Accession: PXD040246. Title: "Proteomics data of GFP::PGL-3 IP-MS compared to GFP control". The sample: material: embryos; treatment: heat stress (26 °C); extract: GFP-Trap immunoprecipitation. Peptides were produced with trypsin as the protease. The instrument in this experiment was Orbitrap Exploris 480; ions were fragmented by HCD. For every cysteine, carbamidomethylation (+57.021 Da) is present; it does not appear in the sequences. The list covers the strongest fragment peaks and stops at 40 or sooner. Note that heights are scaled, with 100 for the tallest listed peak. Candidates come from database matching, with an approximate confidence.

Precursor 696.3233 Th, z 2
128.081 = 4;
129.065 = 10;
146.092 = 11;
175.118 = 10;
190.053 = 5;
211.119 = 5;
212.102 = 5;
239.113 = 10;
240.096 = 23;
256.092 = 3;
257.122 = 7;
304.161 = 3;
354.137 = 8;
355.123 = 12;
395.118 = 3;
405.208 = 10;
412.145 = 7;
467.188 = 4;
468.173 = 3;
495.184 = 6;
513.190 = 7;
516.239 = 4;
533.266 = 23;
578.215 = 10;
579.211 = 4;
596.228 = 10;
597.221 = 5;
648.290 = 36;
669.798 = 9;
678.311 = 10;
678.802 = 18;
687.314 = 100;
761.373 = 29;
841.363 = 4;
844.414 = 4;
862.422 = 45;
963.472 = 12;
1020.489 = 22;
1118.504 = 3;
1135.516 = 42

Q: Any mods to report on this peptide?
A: No modification to report.

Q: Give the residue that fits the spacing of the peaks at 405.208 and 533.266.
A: Gap: 128.058 | Match: glutamine (Q) | Residue mass: 128.059

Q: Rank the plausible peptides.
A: QQDGTTLDQTER, near certain, 99%

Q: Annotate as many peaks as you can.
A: 175.118: y1+ +R | 304.161: y2+ +E | 405.208: y3+ +T | 533.266: y4+ +Q | 648.290: y5+ +D | 761.373: y6+ +L | 862.422: y7+ +T | 963.472: y8+ +T | 1020.489: y9+ +G | 1135.516: y10+ +D | 257.122: b2+ +QQ | 516.239: y4-NH3+ | 844.414: y7-H2O+ | 239.113: b2-H2O+ | 240.096: b2-NH3+ | 354.137: b3-H2O+ | 355.123: b3-NH3+ | 412.145: b4-NH3+ | 513.190: b5-NH3+ | 841.363: b8-H2O+ | 687.314: parent-H2O++

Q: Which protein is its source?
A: Single-stranded DNA-binding protein, mitochondrial (mtss-1, P34496), residues 91 to 102.

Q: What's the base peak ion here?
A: The ion at m/z 687.314 is parent-H2O++, corresponding to the whole peptide after loss of water.